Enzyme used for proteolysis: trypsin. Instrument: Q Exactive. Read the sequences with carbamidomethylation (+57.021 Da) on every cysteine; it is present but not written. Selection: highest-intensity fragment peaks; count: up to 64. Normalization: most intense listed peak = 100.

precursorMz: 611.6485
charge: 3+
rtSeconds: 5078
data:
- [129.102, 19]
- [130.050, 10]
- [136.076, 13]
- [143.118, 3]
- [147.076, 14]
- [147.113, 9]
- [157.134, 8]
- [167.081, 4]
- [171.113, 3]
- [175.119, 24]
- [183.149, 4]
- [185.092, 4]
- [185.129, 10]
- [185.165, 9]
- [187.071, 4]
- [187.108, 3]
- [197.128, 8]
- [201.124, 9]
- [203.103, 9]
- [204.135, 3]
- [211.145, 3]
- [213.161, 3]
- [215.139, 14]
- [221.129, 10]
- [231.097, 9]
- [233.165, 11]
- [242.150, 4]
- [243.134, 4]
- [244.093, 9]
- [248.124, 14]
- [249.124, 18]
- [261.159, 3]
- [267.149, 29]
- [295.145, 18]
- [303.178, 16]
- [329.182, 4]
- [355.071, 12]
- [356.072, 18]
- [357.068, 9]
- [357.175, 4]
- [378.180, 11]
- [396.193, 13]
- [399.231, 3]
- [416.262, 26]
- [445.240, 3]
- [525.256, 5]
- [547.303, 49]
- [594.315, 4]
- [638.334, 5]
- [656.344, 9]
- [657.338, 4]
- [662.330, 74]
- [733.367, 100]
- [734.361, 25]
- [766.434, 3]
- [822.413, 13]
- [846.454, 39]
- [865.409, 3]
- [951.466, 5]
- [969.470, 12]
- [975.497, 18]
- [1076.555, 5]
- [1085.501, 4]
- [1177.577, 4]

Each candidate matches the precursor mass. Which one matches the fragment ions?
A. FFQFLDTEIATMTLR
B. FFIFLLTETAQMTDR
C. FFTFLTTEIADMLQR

Result: C, FFTFLTTEIADMLQR.

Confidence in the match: near certain, 99%
Fragment matches: {"175.12": "y1", "303.18": "y2", "416.26": "y3", "547.30": "y4", "662.33": "y5", "733.37": "y6", "846.45": "y7", "975.50": "y8", "295.15": "b2", "396.19": "b3", "656.34": "b5", "399.23": "y3-NH3", "378.18": "b3-H2O", "525.26": "b4-H2O", "638.33": "b5-H2O", "969.47": "b8-H2O", "267.15": "a2", "157.13": "internal-IA-CO", "185.09": "internal-TT-H2O", "185.13": "internal-IA", "187.07": "internal-AD", "197.13": "internal-LT-H2O", "203.10": "internal-TT", "215.14": "internal-LT", "221.13": "internal-FT-CO", "231.10": "internal-TE", "233.17": "internal-FL-CO", "242.15": "internal-LQ", "243.13": "internal-EI", "249.12": "internal-FT", "261.16": "internal-FL", "657.34": "b5 isotope", "734.36": "y6 isotope"}